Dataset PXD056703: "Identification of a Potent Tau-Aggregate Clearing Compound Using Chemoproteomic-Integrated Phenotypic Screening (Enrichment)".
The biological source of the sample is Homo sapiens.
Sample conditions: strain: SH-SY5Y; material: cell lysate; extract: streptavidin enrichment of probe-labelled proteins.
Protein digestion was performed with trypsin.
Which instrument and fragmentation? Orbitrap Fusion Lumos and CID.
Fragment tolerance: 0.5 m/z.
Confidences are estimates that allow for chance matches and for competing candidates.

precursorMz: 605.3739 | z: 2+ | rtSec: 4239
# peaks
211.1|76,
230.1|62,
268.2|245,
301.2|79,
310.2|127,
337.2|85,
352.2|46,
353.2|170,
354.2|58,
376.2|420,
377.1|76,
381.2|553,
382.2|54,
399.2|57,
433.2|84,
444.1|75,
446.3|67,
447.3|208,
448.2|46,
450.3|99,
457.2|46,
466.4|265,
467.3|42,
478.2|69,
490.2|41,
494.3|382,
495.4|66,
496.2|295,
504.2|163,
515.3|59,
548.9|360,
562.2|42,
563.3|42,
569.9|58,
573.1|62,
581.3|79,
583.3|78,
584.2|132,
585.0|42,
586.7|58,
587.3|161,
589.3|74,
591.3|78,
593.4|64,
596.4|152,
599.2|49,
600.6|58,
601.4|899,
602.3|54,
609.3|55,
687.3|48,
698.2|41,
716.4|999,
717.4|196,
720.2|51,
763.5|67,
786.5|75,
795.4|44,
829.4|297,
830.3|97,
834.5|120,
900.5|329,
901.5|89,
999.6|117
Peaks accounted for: b2 211.1; b3 310.2; a4 353.2; y1 376.2; y1 M+1 377.1; b4 381.2; b4 M+1 382.2; y2 447.3; y2 M+1 448.2; a5 466.4; b5 494.3; b5 M+1 495.4; y3 504.2; y9^2 548.9; y4-H2O 583.3; b6-H2O 591.3; precursor-H2O^2 596.4; y4 601.4; y4 M+1 602.3; b6 609.3; y5 716.4; y5 M+1 717.4; b8 763.5; y6 829.4; y6 M+1 830.3; b9 834.5; y7 900.5; y7 M+1 901.5; y8 999.6
Best hit: LPVALDPGAK[TMT6plex]
Confidence: almost certain, 99%
Mods: a TMT 6/10/11-plex tag on K10
Elemental formula: C53[13C]4H97N12[15N]O15
Explained intensity: 71%
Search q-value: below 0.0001
Source protein: Dolichyl-diphosphooligosaccharide--protein glycosyltransferase subunit 1 (RPN1, P04843)
Residues: 117-126
Protein's organism: Homo sapiens
Order taken from the database: none